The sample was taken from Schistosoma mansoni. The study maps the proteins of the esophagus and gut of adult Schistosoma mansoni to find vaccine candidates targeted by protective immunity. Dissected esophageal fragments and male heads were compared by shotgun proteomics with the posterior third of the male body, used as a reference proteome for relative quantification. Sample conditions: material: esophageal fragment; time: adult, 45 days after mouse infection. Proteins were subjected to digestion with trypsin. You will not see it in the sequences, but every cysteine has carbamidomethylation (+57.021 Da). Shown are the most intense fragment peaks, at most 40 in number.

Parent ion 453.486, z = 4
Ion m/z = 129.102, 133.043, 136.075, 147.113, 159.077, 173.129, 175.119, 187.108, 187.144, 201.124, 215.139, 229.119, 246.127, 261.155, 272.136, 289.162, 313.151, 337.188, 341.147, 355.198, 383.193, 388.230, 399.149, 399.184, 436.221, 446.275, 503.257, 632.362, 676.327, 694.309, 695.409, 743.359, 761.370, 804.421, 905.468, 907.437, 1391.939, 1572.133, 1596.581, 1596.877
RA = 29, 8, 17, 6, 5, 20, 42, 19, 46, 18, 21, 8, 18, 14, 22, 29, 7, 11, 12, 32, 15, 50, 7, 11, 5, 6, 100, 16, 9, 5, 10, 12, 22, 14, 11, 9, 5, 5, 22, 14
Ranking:
- TLNAHSHFVTSLDVNR	90%
Elemental formula: C78H123N25O25 | Monoisotopic mass: 1809.9122 Da | Bonds covered: 7 of 15 | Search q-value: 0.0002 | Measured neutral mass: 1809.915 Da | Residues the ladder does not order: T1-L2, N3-H7, F8-V9, T10-L12
Peak labels: 173.13: int VT-CO, 175.12: y1, 187.14: a2, 201.12: int VT, 215.14: b2, 229.12: int LD, 272.14: y2-NH3, 289.16: y2, 383.19: b4-NH3, 388.23: y3, 503.26: y4, 743.36: b7-H2O, 761.37: b7, 804.42: y7